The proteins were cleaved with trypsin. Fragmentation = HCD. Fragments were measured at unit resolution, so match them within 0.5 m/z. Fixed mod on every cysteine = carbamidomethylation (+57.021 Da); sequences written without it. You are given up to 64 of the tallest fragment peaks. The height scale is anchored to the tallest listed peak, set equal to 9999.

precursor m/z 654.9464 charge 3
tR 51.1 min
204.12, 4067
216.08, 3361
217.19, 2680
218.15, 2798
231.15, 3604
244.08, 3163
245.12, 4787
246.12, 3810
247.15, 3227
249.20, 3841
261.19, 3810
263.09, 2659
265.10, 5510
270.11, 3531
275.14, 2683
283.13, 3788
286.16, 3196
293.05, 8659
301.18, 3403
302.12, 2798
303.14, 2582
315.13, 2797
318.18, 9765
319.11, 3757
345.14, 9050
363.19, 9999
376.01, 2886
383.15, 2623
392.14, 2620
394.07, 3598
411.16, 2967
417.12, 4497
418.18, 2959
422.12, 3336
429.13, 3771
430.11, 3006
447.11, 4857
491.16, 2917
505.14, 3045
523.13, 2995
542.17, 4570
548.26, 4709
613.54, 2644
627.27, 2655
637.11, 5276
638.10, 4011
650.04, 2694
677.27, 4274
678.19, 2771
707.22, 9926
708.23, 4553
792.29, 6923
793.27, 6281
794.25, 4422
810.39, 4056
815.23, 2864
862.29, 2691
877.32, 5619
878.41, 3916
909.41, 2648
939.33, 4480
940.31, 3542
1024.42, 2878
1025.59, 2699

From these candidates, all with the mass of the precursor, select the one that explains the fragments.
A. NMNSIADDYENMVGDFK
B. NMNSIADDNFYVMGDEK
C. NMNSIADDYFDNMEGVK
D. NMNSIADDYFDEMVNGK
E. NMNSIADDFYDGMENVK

The peptide is NMNSIADDYFDEMVNGK (D). Compare the matched b and y ions: 6 for A, 3 for B, 7 for C, 11 for D and 5 for E.

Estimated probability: 99%
Annotation: 204.12 y2; 318.18 y3; 417.12 y4; 548.26 y5; 275.14 y5^2; 677.27 y6; 792.29 y7; 939.33 y8; 447.11 b4; 1024.42 b9; 429.13 b4-H2O; 542.17 b5-H2O